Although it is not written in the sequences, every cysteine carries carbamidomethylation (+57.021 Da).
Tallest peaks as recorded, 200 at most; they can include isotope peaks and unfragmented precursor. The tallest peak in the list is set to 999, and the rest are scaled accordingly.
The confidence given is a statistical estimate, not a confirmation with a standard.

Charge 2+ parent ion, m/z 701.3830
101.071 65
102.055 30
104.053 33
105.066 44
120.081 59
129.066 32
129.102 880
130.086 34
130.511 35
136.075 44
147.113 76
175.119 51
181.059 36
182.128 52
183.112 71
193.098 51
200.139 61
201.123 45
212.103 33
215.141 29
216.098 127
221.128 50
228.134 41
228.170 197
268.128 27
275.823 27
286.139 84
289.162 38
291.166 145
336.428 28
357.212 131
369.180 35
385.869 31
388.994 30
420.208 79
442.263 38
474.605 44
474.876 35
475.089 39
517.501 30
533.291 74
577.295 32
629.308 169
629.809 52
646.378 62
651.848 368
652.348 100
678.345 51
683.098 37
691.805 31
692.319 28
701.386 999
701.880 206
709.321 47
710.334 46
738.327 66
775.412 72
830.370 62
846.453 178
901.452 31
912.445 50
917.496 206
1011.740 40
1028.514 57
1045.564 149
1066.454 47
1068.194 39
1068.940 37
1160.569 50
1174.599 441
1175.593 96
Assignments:
- y1, 147.113
- y3, 291.166
- y4, 420.208
- y5, 533.291
- y6, 646.378
- y7, 775.412
- y8, 846.453
- y9, 917.496
- y10, 1045.564
- y11, 1174.599
- y12++, 651.848
- b2, 228.170
- b3, 357.212
- y1-H2O, 129.102
- y1-NH3, 130.086
- y10-NH3, 1028.514
- parent++, 701.386
- imm Q, 101.071
- imm E, 102.055
- y12++ M+1, 652.348
- y11 M+1, 1175.593
Assignment: VKEQAAELLEGSK (prob. 99%)
Modified residues: none
Theoretical neutral mass: 1400.7511 Da
Mass error: +0.2 ppm
Intensity explained: 64%
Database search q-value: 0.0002
Neutral mass: 1400.751 Da

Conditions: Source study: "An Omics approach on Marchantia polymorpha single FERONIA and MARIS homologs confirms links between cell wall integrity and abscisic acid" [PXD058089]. Sample: Marchantia polymorpha. Conditions of this sample: run type: fraction series; material: thallus with rhizoids; pooled conditions: Tak-1, Tak-2, Mpfer-1, Mpmri-1; extract: strong cation exchange fractionation; fraction: SCX fraction 6. The proteins had been digested by trypsin. Note that the data were acquired on Q Exactive Plus with HCD fragmentation.